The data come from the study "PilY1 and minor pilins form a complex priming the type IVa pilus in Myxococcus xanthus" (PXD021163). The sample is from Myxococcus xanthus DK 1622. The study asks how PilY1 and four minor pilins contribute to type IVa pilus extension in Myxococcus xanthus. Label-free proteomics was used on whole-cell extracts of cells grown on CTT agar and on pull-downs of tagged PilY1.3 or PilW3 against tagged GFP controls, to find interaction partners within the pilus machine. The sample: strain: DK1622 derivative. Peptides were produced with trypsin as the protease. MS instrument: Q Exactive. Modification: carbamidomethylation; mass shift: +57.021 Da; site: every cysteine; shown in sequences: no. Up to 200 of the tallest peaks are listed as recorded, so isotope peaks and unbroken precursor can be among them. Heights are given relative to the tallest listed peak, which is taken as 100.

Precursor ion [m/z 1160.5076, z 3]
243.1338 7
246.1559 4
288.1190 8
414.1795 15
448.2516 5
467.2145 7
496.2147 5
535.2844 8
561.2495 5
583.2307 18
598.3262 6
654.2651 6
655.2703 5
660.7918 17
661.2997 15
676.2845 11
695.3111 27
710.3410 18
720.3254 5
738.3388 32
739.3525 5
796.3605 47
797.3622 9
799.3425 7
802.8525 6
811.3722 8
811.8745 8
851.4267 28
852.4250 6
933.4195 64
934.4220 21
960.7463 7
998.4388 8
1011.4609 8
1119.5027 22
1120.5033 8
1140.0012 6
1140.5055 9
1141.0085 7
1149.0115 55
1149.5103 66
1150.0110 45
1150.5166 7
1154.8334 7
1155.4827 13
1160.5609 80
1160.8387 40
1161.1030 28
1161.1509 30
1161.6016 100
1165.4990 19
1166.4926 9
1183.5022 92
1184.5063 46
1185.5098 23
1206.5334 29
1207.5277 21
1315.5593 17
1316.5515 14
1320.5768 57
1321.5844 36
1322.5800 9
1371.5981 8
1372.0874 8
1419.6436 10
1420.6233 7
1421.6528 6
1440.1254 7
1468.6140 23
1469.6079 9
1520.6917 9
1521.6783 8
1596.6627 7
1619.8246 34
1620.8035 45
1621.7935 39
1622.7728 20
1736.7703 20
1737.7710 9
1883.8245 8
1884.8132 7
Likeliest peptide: EISEAAHLCGDPGMQFDTTVNSWHTCSTTAR - 0.99
Mods: only the fixed ones | Molecular formula: C144H219N43O52S3 | Theoretical neutral mass: 3478.4976 Da | Mass error: +1.0 ppm | Cleavages seen: 21 of 30 | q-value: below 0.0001 | Organism: Myxococcus xanthus | Observed mass: 3478.501 Da | Residues whose order the peaks leave open: E1-I2, S3-A6, G10-D11, P12-M14, A30-R31
Ions assigned: 1183.5022 (b11), 1149.5103 (y20++ isotope), 933.4195 (y8), 1320.5768 (y11), 1149.0115 (y20++), 796.3605 (y7), 1184.5063 (b11 isotope), 1150.0110 (y20++ 2nd isotope), 1321.5844 (y11 isotope), 738.3388 (b7), 1206.5334 (y10), 851.4267 (b8), 695.3111 (y6), 1185.5098 (b11 2nd isotope), 1468.6140 (b14), 1119.5027 (y9), 1207.5277 (y10 isotope), 934.4220 (y8 isotope), 1736.7703 (y15), 1165.4990 (b11-H2O), 660.7918 (y11++), 661.2997 (y11++ isotope), 414.1795 (internal PGMQ), 1419.6436 (y12), 1469.6079 (b14 isotope), 797.3622 (y7 isotope), 1140.5055 (y20-H2O++ isotope), 1520.6917 (y13), 1737.7710 (y15 isotope), 1166.4926 (b11-H2O isotope), 1322.5800 (y11 2nd isotope), 288.1190 (internal SEA), 811.3722 (y14++), 1883.8245 (y16), 1371.5981 (y24++), 811.8745 (y14++ isotope), 535.2844 (y5), 1120.5033 (y9 isotope), 1011.4609 (b9), 467.2145 (y8++), 1154.8334 (precursor-NH3+++), 1596.6627 (b15), 1150.5166 (y20++ 3rd isotope), 243.1338 (b2), 1141.0085 (y20-H2O++ 2nd isotope), 1440.1254 (y25++), 1884.8132 (y16 isotope), 802.8525 (y14-NH3++), 1140.0012 (y20-H2O++), 852.4250 (b8 isotope), 448.2516 (y4), 720.3254 (b7-H2O), 561.2495 (internal PGMQF), 246.1559 (y2)